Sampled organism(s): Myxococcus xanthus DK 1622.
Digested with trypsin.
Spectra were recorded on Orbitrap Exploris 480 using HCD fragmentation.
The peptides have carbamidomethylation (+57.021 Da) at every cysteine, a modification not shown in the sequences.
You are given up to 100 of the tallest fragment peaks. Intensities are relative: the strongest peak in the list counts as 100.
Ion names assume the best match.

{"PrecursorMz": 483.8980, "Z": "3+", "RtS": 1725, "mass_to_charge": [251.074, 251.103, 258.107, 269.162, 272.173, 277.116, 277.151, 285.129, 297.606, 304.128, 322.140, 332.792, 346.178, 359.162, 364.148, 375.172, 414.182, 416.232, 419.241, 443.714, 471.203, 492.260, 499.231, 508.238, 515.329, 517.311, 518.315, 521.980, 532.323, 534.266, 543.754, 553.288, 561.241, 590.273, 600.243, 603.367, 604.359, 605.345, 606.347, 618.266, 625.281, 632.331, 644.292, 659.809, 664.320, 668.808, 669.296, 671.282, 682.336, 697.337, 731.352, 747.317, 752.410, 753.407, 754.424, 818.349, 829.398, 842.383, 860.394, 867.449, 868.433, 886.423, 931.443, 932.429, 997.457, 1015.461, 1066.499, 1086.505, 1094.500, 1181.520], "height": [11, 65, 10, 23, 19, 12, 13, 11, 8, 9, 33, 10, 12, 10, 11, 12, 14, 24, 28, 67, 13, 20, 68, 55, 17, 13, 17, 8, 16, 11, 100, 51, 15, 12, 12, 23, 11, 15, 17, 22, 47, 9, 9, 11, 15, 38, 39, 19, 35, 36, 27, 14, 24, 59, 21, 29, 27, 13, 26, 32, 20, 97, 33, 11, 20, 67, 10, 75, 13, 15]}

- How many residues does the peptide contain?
  Number of residues: 12.

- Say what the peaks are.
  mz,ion
269.16,y2
416.23,y3
553.29,y4
277.15,y4++
682.34,y5
829.40,y6
886.42,y7
443.71,y7++
1015.46,y8
508.24,y8++
1086.51,y9
543.75,y9++
625.28,y10++
668.81,y11++
1181.52,b10
664.32,y5-H2O
997.46,y8-H2O
499.23,y8-H2O++
659.81,y11-H2O++
346.18,b3-H2O
251.10,internal SY
258.11,internal AEG
304.13,internal SYA-H2O
322.14,internal SYA
471.20,internal GFEH

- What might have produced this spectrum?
  LSYAEGFEHFLH (0.99)

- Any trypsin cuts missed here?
  Missed cleavages: none.

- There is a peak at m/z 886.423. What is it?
  The ion at m/z 886.423 is y7, corresponding to the last 7 residues (GFEHFLH), charge 1+.

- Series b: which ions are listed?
  b10.